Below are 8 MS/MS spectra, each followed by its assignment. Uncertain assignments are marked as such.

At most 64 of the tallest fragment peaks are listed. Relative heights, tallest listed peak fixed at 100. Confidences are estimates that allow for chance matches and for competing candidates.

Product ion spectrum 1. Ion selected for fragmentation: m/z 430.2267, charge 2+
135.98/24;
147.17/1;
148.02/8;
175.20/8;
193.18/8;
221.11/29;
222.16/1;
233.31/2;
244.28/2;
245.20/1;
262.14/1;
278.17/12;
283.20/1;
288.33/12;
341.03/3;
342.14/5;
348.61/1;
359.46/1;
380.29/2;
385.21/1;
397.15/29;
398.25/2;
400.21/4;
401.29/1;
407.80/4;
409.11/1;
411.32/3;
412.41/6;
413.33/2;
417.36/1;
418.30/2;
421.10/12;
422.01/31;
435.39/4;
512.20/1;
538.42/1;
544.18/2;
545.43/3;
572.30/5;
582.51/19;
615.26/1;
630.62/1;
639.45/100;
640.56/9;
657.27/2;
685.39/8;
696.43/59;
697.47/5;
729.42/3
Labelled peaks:
175.20 y1 +R
288.33 y2 +I
435.39 y3 +F
582.51 y4 +F
639.45 y5 +G
696.43 y6 +G
221.11 b2 +YG
278.17 b3 +G
572.30 b5 +FF
685.39 b6 +I
418.30 y3-17
193.18 a2
397.15 a4
421.10 parent-18^2+
640.56 y5 13C
697.47 y6 13C
Ranking:
1. YGGFFIR: 0.99
Mods: none; Molecular formula: C43H58N10O9; Error: +0.0 ppm; Intensity explained: 72%; Bonds covered: 6 of 6

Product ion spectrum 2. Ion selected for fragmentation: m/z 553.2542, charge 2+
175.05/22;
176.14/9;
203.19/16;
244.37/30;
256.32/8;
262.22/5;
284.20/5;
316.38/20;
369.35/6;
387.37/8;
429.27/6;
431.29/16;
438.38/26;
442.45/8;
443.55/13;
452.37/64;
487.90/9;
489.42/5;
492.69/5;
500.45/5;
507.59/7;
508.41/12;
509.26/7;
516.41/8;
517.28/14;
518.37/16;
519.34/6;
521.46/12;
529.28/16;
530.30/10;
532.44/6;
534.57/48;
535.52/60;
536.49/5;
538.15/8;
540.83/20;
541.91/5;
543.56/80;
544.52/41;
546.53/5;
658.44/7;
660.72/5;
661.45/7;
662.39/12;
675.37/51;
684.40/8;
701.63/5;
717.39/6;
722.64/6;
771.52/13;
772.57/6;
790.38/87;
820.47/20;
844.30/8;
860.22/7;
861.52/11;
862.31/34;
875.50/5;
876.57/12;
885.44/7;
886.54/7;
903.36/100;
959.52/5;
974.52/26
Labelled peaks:
244.37 y2 +PK
387.37 y3 +E(+14.02)
675.37 y5 +QC(+57.02)
790.38 y6 +D
903.36 y7 +L
452.37 y7^2+
974.52 y8 +A
487.90 y8^2+
203.19 b2 +MA
316.38 b3 +L
431.29 b4 +D
862.31 b7 +QC(+57.02)E(+14.02)
959.52 b8 +P
369.35 y3-18
529.28 y4-18
658.44 y5-17
885.44 y7-18
844.30 b7-18
175.05 a2
Ranking:
1. MALDQC(+57.02)E(+14.02)PK: 0.90
Mods: carbamidomethylation on C6 and methylation on E7; Molecular formula: C45H76N12O16S2; Error: -0.5 ppm; Intensity explained: 47%; Bonds covered: 7 of 8

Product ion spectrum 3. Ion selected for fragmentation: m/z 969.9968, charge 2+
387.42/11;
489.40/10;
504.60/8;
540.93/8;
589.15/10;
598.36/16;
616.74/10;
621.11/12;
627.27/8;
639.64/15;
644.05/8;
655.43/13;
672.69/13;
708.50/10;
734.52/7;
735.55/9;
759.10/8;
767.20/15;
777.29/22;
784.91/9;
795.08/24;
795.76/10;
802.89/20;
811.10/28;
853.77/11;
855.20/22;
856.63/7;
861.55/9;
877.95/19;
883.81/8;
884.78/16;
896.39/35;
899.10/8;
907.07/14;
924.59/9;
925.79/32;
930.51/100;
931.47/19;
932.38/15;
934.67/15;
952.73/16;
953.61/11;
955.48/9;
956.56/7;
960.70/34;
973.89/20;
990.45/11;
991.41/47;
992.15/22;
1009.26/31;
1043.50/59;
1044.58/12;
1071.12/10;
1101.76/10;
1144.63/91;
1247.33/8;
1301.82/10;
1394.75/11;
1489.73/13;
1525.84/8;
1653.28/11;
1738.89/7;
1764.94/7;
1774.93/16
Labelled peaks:
930.51 y9
1043.50 y10 +L
1144.63 y11 +T
1764.94 y17
896.39 b9
1009.26 b10 +L
1394.75 b14
598.36 y6-18
655.43 y7-18
621.11 b6-18
777.29 b8-18
991.41 b10-18
1489.73 b15-18
1774.93 b18-18
767.20 a8
960.70 parent-18^2+
931.47 y9 13C
1044.58 y10 13C
Ranking:
1. SSYQ(+0.98)ATGVTLPC(+57.02)GAIITAK: 0.80

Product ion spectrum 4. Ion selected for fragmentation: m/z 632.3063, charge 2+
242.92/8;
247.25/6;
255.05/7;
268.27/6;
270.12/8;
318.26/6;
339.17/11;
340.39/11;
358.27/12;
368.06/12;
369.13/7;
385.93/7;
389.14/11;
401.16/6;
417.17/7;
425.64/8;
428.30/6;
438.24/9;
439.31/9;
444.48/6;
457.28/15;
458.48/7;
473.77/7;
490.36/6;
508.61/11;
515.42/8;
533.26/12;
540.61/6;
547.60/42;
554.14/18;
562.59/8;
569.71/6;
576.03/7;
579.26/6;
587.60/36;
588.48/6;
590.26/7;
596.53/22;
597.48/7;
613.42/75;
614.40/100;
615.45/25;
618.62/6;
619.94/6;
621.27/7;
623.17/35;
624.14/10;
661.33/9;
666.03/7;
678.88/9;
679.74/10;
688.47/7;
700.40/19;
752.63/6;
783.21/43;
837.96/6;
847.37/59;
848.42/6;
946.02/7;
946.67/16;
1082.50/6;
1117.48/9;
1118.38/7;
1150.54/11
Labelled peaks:
457.28 y3 +YFK
700.40 y5 +N(+0.98)Q
847.37 y6 +M(+15.99)
946.67 y7 +V
473.77 y7^2+
547.60 y8^2+ +F
1150.54 y9 +G
318.26 b3 +LGF
417.17 b4 +V
1117.48 b9
661.33 b6-18
623.17 parent-18^2+
848.42 y6 13C
1118.38 b9 13C
Ranking:
1. LGFVM(+15.99)N(+0.98)QYFK: 0.55
2. LGFVM(+15.99)NQ(+0.98)YFK: 0.45
The fragments leave the site open.

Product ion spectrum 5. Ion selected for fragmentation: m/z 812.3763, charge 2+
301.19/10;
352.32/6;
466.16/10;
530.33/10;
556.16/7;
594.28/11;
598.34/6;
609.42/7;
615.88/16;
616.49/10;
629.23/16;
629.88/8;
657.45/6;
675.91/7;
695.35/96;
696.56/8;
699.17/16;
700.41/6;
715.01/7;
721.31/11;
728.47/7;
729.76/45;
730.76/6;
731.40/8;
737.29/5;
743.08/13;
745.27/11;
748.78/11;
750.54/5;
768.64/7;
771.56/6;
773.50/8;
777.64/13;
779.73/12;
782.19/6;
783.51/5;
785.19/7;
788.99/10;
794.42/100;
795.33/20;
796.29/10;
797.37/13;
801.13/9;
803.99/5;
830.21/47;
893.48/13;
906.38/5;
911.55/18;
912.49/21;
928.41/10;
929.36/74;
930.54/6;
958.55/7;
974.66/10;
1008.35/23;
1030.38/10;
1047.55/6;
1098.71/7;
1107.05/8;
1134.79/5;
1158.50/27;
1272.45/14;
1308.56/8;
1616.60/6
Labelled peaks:
352.32 y2 +WF
466.16 y3 +N
594.28 y4 +Q
695.35 y5 +T
794.42 y6 +V
893.48 y7 +V
1008.35 y8 +D
1308.56 y10 +NW
616.49 b5
731.40 b6 +D
830.21 b7 +V
929.36 b8 +V
1030.38 b9 +T
1158.50 b10 +Q
1272.45 b11 +N
598.34 b5-18
911.55 b8-18
912.49 b8-17
795.33 y6 13C
930.54 b8 13C
Ranking:
1. DLSNWDVVTQNWF: 0.99
Mods: none; Molecular formula: C75H102N18O23; Error: +0.9 ppm; Intensity explained: 56%; Bonds covered: 8 of 12

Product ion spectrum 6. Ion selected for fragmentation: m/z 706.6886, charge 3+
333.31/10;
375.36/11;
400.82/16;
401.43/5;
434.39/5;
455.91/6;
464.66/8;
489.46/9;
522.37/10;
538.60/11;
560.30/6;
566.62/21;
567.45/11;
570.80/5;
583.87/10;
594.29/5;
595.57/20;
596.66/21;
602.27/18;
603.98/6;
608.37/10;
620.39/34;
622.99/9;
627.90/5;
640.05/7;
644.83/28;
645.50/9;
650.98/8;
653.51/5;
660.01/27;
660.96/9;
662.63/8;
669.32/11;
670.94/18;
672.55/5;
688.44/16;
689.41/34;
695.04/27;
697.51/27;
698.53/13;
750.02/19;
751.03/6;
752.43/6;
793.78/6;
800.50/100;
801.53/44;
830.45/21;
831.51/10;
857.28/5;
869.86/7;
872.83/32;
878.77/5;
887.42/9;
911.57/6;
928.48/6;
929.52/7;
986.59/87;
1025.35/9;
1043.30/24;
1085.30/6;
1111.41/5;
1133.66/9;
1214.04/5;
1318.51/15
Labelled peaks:
375.36 y3 +DIK
800.50 y7
400.82 y7^2+
928.48 y8 +Q
538.60 y9^2+ +F
644.83 y12^2+ +GVG
878.77 y17^2+
620.39 b6
830.45 b8 +PI
887.42 b9 +G
522.37 b11^2+ +VG
1318.51 b13 +FQ
660.01 b13^2+
872.83 b17^2+
911.57 y8-17
650.98 b13-18^2+
689.41 a7
602.27 y5 or b6-18
750.02 y14^2+ or b15-18^2+
986.59 b10 or b19^2+
801.53 y7 13C
831.51 b8 13C
Ranking:
1. QSM(+15.99)GGE(+14.02)PIGVGFQPTNIDIK: 0.85
Mods: oxidation on M3 and methylation on E6; Molecular formula: C92H148N24O31S; Error: -1.1 ppm; Intensity explained: 57%; Bonds covered: 8 of 19

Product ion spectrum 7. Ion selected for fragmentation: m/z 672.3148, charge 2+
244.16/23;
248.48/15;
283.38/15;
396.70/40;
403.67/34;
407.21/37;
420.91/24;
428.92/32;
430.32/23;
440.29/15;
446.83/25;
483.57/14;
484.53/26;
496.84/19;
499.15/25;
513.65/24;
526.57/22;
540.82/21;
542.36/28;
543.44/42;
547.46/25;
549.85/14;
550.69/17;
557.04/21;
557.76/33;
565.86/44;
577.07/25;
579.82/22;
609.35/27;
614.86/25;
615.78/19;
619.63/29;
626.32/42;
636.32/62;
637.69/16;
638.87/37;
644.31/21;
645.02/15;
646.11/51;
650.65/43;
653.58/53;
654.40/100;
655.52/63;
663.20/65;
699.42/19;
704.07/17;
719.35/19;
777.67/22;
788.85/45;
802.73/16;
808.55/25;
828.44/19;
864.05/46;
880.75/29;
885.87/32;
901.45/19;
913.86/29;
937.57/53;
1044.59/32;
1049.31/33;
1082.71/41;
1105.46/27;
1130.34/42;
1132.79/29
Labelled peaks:
880.75 y8
937.57 y9 +G
244.16 b2 +NE
407.21 b3 +Y
636.32 b6 +GN(+0.98)G
808.55 b8 +TA
719.35 b7-18
663.20 parent-18^2+
Ranking:
1. NEYGN(+0.98)GTAIFTR: 0.90
Mods: deamidation on N5; Molecular formula: C58H86N16O21; Error: -0.2 ppm; Intensity explained: 16%; Bonds covered: 5 of 11

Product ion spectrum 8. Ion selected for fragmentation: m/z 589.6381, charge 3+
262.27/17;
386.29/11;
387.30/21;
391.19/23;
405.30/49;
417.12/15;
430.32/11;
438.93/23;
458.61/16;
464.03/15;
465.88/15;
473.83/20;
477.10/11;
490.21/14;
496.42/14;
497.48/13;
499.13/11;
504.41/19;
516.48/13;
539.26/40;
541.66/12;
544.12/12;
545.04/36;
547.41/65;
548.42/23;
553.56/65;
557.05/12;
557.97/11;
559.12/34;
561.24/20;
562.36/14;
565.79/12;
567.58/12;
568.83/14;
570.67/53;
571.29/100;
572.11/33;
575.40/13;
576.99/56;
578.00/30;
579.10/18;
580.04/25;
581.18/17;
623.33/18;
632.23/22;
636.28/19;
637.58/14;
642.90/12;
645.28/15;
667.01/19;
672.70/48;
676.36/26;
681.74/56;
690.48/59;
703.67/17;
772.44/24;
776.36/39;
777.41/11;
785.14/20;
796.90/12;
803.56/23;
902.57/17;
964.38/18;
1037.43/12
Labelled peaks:
262.27 y2 +SR
405.30 y3 +E(+14.02)
504.41 y4 +V
575.40 y5 +A
690.48 y6 +D
803.56 y7 +I
785.14 y14^2+
539.26 b10^2+
681.74 b13^2+ +DAV
796.90 b15^2+ +E(+14.02)S
387.30 y3-18 or a4
Ranking:
1. VVDTAAFM(+15.99)LIDAVE(+14.02)SR: 0.90
Mods: oxidation on M8 and methylation on E14; Molecular formula: C77H127N19O26S; Error: +0.2 ppm; Intensity explained: 21%; Bonds covered: 8 of 15

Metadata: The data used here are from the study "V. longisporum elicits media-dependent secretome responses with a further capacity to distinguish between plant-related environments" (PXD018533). The analysed material came from Verticillium longisporum. Sample details: strain: Vl43; material: culture supernatant (exoproteome); medium: simulated xylem medium; time: 4 days in test medium after 4 days pre-culture. Enzyme used for proteolysis: trypsin. Setup: LTQ Orbitrap Velos, CID. Fragment tolerance: 0.5 m/z.